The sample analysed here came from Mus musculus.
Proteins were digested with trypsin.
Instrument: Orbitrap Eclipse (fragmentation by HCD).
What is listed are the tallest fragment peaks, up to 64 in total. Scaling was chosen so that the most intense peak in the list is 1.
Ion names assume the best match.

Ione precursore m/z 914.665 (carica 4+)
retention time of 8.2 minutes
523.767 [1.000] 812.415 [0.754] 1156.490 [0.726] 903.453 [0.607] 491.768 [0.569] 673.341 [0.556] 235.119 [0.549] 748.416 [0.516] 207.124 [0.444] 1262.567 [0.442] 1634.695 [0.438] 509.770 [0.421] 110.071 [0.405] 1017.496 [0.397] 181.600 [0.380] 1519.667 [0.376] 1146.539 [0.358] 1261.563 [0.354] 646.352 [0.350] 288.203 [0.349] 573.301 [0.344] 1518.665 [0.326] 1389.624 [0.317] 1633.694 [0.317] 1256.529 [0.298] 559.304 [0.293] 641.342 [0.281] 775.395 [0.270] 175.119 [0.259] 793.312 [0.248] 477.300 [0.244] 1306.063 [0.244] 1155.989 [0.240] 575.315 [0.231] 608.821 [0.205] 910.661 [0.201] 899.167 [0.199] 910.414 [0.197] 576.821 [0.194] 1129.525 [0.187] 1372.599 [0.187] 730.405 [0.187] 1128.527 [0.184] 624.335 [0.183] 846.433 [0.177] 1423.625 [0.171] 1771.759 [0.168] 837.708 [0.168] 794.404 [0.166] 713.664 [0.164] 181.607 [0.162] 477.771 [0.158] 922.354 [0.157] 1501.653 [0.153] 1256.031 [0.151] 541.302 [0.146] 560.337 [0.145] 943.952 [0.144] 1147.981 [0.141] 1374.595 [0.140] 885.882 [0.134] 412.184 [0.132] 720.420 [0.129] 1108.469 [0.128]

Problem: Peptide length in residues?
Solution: Residue count: 31.

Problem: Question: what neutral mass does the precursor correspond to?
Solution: Subtract 1.00728 from the m/z and multiply the result by 4: 3654.631 Da.

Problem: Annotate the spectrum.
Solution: {"110.071": "Imm-H", "175.119": "y1", "207.124": "int. PH-CO", "235.119": "int. PH", "288.203": "y2", "412.184": "int. PAEN", "477.300": "b2", "523.767": "b7²⁺", "560.337": "b3-CH4SO", "573.301": "b8²⁺", "575.315": "y5", "608.821": "b9²⁺", "624.335": "b3", "646.352": "y6", "673.341": "b10²⁺", "748.416": "b5-CH4SO", "775.395": "y7", "794.404": "b5-H2O", "812.415": "b5", "846.433": "y8", "885.882": "y16²⁺", "903.453": "y9", "910.414": "parent-NH3⁴⁺", "910.661": "parent-NH3⁴⁺ isotope", "1017.496": "y10", "1128.527": "y11-H2O", "1129.525": "y11-H2O isotope", "1146.539": "y11", "1155.989": "y21²⁺", "1256.031": "y23²⁺", "1256.529": "y23²⁺ isotope", "1261.563": "y12", "1262.567": "y12 isotope", "1372.599": "y13-NH3", "1389.624": "y13", "1501.653": "y14-NH3", "1518.665": "y14", "1519.667": "y14 isotope", "1633.694": "y15", "1634.695": "y15 isotope"}

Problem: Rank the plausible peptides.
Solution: (+304.21)-TAM(+15.99)STPHVAEPAENEHDEQDENGAEASAELR
Reliability: very strong, 99%

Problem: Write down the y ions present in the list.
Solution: y1, y2, y5, y6, y7, y8, y9, y10, y11, y12, y13, y14, y15, y16, y21 and y23.

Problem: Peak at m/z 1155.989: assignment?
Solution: m/z 1155.989 is labelled y21²⁺, which refers to the last 21 residues (PAENEHDEQDENGAEASAELR), charge 2+.